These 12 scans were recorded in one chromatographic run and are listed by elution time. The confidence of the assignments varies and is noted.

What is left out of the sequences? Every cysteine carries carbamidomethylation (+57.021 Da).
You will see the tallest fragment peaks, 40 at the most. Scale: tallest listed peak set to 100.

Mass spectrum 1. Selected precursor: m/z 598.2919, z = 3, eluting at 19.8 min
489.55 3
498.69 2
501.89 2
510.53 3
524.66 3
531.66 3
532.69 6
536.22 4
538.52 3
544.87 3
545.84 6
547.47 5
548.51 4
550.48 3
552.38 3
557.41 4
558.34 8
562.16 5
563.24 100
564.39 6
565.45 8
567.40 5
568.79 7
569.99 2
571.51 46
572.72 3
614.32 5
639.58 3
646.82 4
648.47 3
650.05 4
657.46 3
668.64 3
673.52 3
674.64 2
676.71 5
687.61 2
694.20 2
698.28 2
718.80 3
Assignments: no assignments
Proposed peptide: unassigned
Neutral mass: 1791.854 Da

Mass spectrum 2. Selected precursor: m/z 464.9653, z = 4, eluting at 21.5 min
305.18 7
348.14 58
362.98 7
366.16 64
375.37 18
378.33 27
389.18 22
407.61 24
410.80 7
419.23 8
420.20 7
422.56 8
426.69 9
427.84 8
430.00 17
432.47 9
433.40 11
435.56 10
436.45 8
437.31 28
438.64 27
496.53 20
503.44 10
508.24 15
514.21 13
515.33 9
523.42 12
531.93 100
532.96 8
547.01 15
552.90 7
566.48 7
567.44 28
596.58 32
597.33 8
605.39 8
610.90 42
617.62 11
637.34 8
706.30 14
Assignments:
y3: 305.18
y5: 605.39
y6: 706.30
y9²⁺: 503.44
y10²⁺: 531.93
y12²⁺: 610.90
b4: 508.24
b5: 637.34
b8²⁺: 426.69
y11²⁺ or b11-H2O²⁺: 567.44
Proposed peptide: KTDYESAGNNATYHGTK
P(correct): 99%
Other contenders: none in contention
Molecular formula: C78H117N23O30
Precursor mass error: -0.8 ppm
Protein match: Catenin delta-2 (Ctnnd2, O35927)
Neutral mass: 1855.832 Da

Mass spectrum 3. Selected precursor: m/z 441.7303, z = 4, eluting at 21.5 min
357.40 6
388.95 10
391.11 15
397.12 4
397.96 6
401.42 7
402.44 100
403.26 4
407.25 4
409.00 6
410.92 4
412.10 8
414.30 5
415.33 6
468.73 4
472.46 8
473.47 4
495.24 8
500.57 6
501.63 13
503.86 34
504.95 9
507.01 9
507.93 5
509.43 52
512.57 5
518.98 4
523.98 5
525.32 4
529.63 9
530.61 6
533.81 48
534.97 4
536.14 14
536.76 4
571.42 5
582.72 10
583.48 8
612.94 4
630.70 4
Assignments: no assignments
Proposed peptide: unknown
Neutral mass: 1762.892 Da

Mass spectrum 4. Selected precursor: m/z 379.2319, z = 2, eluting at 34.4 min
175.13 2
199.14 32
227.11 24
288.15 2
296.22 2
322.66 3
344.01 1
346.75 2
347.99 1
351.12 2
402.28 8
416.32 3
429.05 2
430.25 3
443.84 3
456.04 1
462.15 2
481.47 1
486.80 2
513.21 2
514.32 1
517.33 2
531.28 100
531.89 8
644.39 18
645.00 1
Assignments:
y1: 175.13
y2: 288.15
y5: 531.28
y6: 644.39
y6²⁺: 322.66
b2: 227.11
y5-H2O: 513.21
a2: 199.14
Proposed peptide: ILGADLR
P(correct): 45%
Other contenders: LLTSAPR - 20%
Another sequence also explains some of the peaks.
Neutral mass: 756.449 Da

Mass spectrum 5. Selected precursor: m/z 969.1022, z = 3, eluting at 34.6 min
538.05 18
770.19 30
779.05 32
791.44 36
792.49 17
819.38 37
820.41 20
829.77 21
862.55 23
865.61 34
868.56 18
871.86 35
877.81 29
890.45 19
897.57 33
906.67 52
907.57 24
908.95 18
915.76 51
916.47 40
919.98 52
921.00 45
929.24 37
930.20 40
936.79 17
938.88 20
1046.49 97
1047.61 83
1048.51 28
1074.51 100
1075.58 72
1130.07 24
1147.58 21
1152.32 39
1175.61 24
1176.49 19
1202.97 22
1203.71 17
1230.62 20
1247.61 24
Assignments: no assignments
Proposed peptide: not identified
Neutral mass: 2904.285 Da

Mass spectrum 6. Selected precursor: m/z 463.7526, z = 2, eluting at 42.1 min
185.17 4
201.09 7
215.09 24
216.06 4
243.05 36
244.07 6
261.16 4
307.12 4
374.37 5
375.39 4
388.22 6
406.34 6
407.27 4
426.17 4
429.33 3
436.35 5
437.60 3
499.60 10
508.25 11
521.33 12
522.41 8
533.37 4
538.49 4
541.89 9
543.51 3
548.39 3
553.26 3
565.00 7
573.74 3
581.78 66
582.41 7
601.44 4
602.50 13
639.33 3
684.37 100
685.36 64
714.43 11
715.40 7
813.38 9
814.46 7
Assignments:
y2: 261.16
y3: 374.37
y4: 521.33
y5: 684.37
y6: 813.38
b2: 243.05
b3: 406.34
b4: 553.26
b3-H2O: 388.22
a2: 215.09
Proposed peptide: LEYFINK
P(correct): 85%
Other contenders: none in contention
Molecular formula: C45H67N9O12
Precursor mass error: -0.3 ppm
Neutral mass: 925.491 Da

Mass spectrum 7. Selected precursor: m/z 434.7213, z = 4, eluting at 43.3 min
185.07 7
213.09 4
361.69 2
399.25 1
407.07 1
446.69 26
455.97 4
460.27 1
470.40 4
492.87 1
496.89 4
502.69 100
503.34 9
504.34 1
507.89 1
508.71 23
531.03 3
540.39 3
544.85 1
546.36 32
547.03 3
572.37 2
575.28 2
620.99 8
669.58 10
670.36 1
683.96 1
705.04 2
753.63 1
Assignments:
y4: 503.34
y8²⁺: 446.69
y9²⁺: 502.69
b4: 455.97
b8²⁺: 496.89
b9²⁺: 546.36
y4+i: 504.34
Proposed peptide: QDDPFELFVAATNIR
P(correct): 65%
Other contenders: none in contention
Neutral mass: 1734.856 Da

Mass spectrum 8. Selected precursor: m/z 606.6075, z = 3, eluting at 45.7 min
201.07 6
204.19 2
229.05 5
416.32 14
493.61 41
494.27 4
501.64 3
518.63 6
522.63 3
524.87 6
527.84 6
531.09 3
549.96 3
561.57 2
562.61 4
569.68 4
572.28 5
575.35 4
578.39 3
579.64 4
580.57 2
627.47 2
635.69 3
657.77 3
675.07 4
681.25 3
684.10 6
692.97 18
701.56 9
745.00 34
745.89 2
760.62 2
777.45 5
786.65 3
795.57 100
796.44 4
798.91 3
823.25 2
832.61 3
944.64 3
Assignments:
y2: 204.19
y4: 416.32
y7: 823.25
y9²⁺: 549.96
y11²⁺: 657.77
y12²⁺: 701.56
y13²⁺: 745.00
y14²⁺: 795.57
b2: 229.05
a2: 201.07
b12-H2O²⁺ or y12-NH3²⁺: 692.97
Proposed peptide: DLTSSDTFKEYDPDGK
P(correct): 99%
Other contenders: none in contention
Molecular formula: C78H116N18O32
Precursor mass error: +0.2 ppm
Neutral mass: 1816.801 Da

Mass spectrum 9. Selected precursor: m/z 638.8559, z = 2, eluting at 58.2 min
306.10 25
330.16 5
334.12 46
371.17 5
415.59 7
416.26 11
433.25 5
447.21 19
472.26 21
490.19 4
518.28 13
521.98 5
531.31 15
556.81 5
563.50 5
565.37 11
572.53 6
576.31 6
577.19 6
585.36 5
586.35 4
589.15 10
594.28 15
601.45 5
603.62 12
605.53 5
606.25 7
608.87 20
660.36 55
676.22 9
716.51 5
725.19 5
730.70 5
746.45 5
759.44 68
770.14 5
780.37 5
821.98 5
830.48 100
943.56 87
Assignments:
y3: 416.26
y4: 531.31
y5: 660.36
y6: 759.44
y7: 830.48
y8: 943.56
y8²⁺: 472.26
y9²⁺: 565.37
b2: 334.12
b3: 447.21
b4: 518.28
b6: 746.45
a2: 306.10
a4: 490.19
Proposed peptide: FWLAVEDLKR
P(correct): 99%
Other contenders: none in contention
Molecular formula: C61H93N15O15
Precursor mass error: -0.2 ppm
Protein match: Regulator of G-protein signaling 7 (Rgs7, O54829)
Neutral mass: 1275.697 Da

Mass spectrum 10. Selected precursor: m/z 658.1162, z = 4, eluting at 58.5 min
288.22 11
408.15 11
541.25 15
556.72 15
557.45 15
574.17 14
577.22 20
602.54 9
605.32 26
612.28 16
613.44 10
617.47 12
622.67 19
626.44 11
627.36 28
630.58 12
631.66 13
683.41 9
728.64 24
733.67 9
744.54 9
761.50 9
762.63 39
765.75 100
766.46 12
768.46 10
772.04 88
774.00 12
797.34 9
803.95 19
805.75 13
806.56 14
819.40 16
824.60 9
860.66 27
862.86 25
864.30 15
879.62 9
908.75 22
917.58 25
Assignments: no assignments
Proposed peptide: unassigned
Neutral mass: 2628.436 Da

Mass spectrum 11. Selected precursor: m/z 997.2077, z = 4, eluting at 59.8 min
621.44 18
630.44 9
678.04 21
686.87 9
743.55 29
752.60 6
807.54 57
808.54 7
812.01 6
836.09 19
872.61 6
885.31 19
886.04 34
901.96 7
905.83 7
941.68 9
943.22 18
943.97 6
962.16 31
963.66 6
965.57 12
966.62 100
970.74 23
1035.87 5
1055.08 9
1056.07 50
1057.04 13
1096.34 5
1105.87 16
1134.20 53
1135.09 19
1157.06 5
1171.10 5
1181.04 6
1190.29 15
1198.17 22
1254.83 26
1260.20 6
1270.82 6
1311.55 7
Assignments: no assignments
Proposed peptide: no peptide assigned
Neutral mass: 3984.802 Da

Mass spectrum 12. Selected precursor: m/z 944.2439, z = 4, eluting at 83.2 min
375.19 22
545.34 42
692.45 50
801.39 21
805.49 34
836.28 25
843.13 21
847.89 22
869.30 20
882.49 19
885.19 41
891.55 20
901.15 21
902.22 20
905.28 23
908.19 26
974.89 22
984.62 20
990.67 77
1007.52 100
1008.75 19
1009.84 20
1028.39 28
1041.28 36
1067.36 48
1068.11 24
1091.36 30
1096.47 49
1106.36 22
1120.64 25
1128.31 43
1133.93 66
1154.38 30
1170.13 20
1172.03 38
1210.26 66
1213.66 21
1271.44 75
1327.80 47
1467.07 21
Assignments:
y3: 375.19
y5: 545.34
y6: 692.45
y7: 805.49
y9: 1007.52
y10: 1120.64
y24³⁺: 908.19
b18²⁺: 990.67
b19²⁺: 1041.28
b21²⁺: 1170.13
b22²⁺: 1213.66
b23²⁺: 1271.44
b24²⁺: 1327.80
b28³⁺: 1028.39
b31³⁺: 1133.93
b23³⁺ or y15²⁺: 847.89
b30³⁺ or b20-H2O²⁺: 1096.47
Proposed peptide: KPLESALPSEDLTDLKELTEESDLLSDIFGLDLK
P(correct): 99%
Other contenders: none in contention
Molecular formula: C167H273N37O61
Precursor mass error: +1.8 ppm
Neutral mass: 3772.946 Da

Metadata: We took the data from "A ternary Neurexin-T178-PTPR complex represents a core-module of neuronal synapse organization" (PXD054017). Organisms in this study: Mus musculus and Rattus norvegicus. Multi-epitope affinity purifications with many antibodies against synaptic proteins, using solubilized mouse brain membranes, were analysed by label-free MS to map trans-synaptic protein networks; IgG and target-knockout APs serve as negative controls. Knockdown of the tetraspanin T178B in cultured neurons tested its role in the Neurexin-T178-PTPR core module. Sample details: material: brain membrane fraction; treatment: affinity purification with anti-GBRG2; method: Orbitrap Elite, CID top10. Enzyme: trypsin. Fragment tolerance: 0.5 m/z.